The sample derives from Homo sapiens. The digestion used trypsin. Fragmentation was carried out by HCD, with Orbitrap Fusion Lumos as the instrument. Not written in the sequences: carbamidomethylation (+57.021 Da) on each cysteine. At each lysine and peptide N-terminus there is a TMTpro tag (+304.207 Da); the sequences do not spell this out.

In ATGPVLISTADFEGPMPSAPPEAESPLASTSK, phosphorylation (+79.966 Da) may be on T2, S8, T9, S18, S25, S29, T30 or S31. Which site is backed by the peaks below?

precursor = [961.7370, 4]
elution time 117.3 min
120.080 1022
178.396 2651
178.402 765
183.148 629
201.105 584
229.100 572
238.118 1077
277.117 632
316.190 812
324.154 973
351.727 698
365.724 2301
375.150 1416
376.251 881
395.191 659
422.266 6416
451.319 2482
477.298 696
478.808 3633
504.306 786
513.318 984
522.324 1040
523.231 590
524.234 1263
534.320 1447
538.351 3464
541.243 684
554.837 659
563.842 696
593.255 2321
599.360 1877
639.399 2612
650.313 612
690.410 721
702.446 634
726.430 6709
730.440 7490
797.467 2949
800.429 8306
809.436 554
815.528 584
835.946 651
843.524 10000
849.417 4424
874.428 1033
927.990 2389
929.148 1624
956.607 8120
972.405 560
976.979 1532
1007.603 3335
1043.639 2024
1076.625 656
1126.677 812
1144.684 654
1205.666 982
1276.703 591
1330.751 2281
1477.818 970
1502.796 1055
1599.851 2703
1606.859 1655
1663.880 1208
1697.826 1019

The site that agrees with y4 at 726.430, y5 at 797.467 and y7 at 1007.603 is S25 and not S29. Take y4 at 726.430, y5 at 797.467 and y7 at 1007.603: this evidence fits S25 and not T30. Supporting ion data: y2 at 538.351, y4 at 726.430 and y7 at 1007.603. Fit: S25, not S31. Position of the modification: S25. Written out: ATGPVLISTADFEGPMPSAPPEAES[Phospho]PLASTSK.

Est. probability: 0.99
Peaks accounted for:
m/z 120.080: immonium F
m/z 201.105: int(PM-CO)
m/z 229.100: int(PM)
m/z 277.117: int(FE)
m/z 324.154: int(PPE)
m/z 375.150: int(STAD)
m/z 376.251: b1
m/z 395.191: int(APPE)
m/z 451.319: y1
m/z 477.298: b2
m/z 504.306: y7^2+
m/z 524.234: int(PPEAE)
m/z 534.320: b3
m/z 538.351: y2
m/z 639.399: y3
m/z 702.446: a5
m/z 726.430: y4
m/z 730.440: b5
m/z 797.467: y5
m/z 800.429: y13-H3PO4^2+
m/z 815.528: a6
m/z 835.946: y14-H3PO4^2+
m/z 843.524: b6
m/z 849.417: y13^2+
m/z 927.990: y16-H3PO4^2+
m/z 956.607: b7
m/z 976.979: y16^2+
m/z 1007.603: y7
m/z 1043.639: b8
m/z 1076.625: y8-H3PO4
m/z 1126.677: b9-H2O
m/z 1144.684: b9
m/z 1205.666: y9-H3PO4
m/z 1276.703: y10-H3PO4
m/z 1330.751: b11
m/z 1477.818: b12
m/z 1502.796: y12-H3PO4
m/z 1599.851: y13-H3PO4
m/z 1606.859: b13
m/z 1663.880: b14
m/z 1697.826: y13